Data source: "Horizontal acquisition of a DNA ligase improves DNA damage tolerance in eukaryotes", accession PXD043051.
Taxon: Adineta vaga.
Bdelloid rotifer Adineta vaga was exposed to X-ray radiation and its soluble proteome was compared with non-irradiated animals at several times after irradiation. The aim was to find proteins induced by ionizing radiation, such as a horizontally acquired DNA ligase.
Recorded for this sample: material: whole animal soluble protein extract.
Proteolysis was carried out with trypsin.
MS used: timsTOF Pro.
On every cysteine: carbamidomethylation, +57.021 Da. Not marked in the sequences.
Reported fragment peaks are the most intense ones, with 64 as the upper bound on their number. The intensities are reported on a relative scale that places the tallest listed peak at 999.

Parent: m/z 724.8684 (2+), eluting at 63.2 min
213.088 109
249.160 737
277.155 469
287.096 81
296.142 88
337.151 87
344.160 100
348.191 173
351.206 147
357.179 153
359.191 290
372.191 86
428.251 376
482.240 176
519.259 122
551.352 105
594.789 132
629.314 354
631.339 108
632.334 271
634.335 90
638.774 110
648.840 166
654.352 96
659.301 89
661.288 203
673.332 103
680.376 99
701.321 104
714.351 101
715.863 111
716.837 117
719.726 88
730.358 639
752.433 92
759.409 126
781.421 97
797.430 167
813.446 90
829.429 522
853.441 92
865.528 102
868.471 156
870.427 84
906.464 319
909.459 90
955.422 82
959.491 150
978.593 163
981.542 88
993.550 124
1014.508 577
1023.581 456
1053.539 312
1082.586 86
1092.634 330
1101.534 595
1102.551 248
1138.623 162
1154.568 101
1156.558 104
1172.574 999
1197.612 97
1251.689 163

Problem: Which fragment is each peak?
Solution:
a2 249.160
b2 277.155
b3 348.191
y3 351.206
y4 482.240
y5 629.314
y12-H2O(2+) 634.335
p-H2O(2+) 715.863
y6 730.358
y7 829.429
y9 1014.508
y10 1101.534
y11-H2O 1154.568
y11 1172.574

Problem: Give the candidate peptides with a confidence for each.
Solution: YIASGQVTFMGFK
Probability correct: 99%

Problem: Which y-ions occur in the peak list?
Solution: y3, y4, y5, y6, y7, y9, y10 and y11.

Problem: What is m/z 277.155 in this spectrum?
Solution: The signal at m/z 277.155 corresponds to b2, namely the first 2 residues (YI), charge 1+.

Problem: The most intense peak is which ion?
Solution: The annotation at m/z 1172.574 is y11, which stands for the last 11 residues (ASGQVTFMGFK), charge 1+.

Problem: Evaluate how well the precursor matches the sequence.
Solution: Theoretical m/z 724.8658; mass error +3.6 ppm.